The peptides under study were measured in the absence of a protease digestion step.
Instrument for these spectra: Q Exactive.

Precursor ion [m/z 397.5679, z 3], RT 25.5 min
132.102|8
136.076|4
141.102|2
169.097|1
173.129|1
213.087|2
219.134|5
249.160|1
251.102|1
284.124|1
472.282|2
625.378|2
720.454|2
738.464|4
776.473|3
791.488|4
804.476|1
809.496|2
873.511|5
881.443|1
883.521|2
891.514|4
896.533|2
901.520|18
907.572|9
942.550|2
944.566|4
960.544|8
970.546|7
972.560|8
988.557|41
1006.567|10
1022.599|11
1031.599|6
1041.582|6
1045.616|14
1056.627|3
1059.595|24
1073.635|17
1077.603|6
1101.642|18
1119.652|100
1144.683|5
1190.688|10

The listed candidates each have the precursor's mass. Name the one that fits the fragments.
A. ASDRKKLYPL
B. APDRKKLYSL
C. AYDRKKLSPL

The answer is APDRKKLYSL, option B.

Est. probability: 0.99
What each peak is:
132.10	y1
136.08	imm(Y)
141.10	a2
169.10	b2
213.09	internal PD
219.13	y2
251.10	internal YS
284.12	b3
625.38	internal PDRKK
738.46	internal PDRKKL
791.49	b7-H2O
809.50	b7
907.57	y7
944.57	a8
972.56	b8
1022.60	y8
1031.60	a9
1041.58	b9-H2O
1059.60	b9
1101.64	y9-H2O
1119.65	y9
1190.69	parent